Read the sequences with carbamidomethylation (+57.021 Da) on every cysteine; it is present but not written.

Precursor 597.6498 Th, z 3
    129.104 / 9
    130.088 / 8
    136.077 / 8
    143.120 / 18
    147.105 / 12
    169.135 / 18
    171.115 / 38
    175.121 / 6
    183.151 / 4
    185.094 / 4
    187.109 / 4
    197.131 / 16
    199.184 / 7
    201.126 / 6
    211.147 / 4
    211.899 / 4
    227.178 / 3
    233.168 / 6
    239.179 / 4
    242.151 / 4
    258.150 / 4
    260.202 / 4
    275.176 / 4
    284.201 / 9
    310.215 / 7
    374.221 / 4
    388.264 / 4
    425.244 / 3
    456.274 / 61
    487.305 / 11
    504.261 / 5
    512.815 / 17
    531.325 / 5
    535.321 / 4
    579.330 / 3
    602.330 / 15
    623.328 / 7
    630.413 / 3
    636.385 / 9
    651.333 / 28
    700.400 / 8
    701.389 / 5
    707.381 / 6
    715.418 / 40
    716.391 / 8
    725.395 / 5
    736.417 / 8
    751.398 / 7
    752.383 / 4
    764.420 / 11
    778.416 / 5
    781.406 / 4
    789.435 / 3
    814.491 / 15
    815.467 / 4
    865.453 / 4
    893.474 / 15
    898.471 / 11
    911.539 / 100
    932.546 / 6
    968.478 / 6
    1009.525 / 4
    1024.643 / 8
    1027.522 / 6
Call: RPYSFIEFDTFIQK (prob. 0.90)
Precursor mass error: +13.2 ppm
Share of listed intensity explained: 21%
Bonds covered: 9 of 13
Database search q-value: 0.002
Peptide ends: one end was not made by the enzyme
Order not fixed by the main ion series: R1-S4, Q13-K14
Ions assigned:
    129.104 / 9 = y1-H2O
    130.088 / 8 = y1-NH3
    136.077 / 8 = immonium Y
    143.120 / 18 = unknown
    147.105 / 12 = unknown
    169.135 / 18 = unknown
    171.115 / 38 = unknown
    175.121 / 6 = unknown
    183.151 / 4 = unknown
    185.094 / 4 = unknown
    187.109 / 4 = unknown
    197.131 / 16 = unknown
    199.184 / 7 = unknown
    201.126 / 6 = unknown
    211.147 / 4 = unknown
    211.899 / 4 = unknown
    227.178 / 3 = unknown
    233.168 / 6 = unknown
    239.179 / 4 = unknown
    242.151 / 4 = unknown
    258.150 / 4 = y2-NH3
    260.202 / 4 = unknown
    275.176 / 4 = y2
    284.201 / 9 = unknown
    310.215 / 7 = unknown
    374.221 / 4 = unknown
    388.264 / 4 = y3
    425.244 / 3 = unknown
    456.274 / 61 = unknown
    487.305 / 11 = unknown
    504.261 / 5 = b4
    512.815 / 17 = unknown
    531.325 / 5 = unknown
    535.321 / 4 = y4
    579.330 / 3 = unknown
    602.330 / 15 = unknown
    623.328 / 7 = unknown
    630.413 / 3 = unknown
    636.385 / 9 = y5
    651.333 / 28 = b5
    700.400 / 8 = unknown
    701.389 / 5 = unknown
    707.381 / 6 = unknown
    715.418 / 40 = unknown
    716.391 / 8 = unknown
    725.395 / 5 = unknown
    736.417 / 8 = a6
    751.398 / 7 = y6
    752.383 / 4 = unknown
    764.420 / 11 = b6
    778.416 / 5 = unknown
    781.406 / 4 = unknown
    789.435 / 3 = unknown
    814.491 / 15 = unknown
    815.467 / 4 = unknown
    865.453 / 4 = unknown
    893.474 / 15 = b7
    898.471 / 11 = y7
    911.539 / 100 = unknown
    932.546 / 6 = unknown
    968.478 / 6 = unknown
    1009.525 / 4 = y8-H2O
    1024.643 / 8 = unknown
    1027.522 / 6 = y8

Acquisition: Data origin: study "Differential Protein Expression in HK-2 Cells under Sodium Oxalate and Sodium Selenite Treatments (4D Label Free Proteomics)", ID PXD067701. The sample was obtained from Homo sapiens. Sample details: strain: HK-2; material: cells. Proteolysis was carried out with trypsin. Fragmentation was carried out by HCD, with Q Exactive as the instrument.